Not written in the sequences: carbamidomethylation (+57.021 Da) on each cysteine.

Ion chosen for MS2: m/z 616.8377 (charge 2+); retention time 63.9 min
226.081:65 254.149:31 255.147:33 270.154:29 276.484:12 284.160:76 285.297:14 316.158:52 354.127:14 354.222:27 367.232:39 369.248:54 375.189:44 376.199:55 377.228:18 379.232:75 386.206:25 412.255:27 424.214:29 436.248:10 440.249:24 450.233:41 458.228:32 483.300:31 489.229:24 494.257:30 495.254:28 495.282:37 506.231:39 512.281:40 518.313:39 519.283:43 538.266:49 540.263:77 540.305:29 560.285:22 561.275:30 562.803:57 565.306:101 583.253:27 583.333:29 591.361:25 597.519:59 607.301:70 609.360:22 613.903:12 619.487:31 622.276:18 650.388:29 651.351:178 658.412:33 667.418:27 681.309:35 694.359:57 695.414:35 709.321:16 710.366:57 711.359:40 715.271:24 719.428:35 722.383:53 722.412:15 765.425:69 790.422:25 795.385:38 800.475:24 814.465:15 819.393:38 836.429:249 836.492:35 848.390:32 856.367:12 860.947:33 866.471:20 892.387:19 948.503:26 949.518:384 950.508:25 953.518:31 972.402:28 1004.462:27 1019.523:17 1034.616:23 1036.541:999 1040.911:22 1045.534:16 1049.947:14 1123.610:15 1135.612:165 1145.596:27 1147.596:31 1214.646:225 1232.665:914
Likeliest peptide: PVSLNAIYAER (firm)
Mods: none | Monoisotopic mass: 1231.6561 Da | Backbone bonds with an ion: 7 of 10 | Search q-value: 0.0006 | Source protein: Starch-binding associating with outer membrane (SAMN05444388_101373, A0A1M5GES7) | Protein positions: 446-456 | Taxon: Flavobacterium johnsoniae | Peptide ends: one end was not made by the enzyme | Order not fixed by the main ion series: Y8-R11
Fragment ions:
b3: 284.160
b4-H2O: 379.232
int SLNA: 386.206
int LNAI: 412.255
b5-NH3: 494.257
y4: 538.266
b6-NH3: 565.306
y5: 651.351
a7: 667.418
b7: 695.414
y6: 722.383
y7-NH3: 819.393
y7: 836.429
y8: 949.518
y9-NH3: 1019.523
y9: 1036.541
y10: 1135.612
precursor: 1232.665

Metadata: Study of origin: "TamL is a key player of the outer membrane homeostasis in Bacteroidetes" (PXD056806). The sample material stems from Flavobacterium johnsoniae. Experimental condition: medium: CYE medium. Digestion enzyme: trypsin. Data acquired on timsTOF Pro.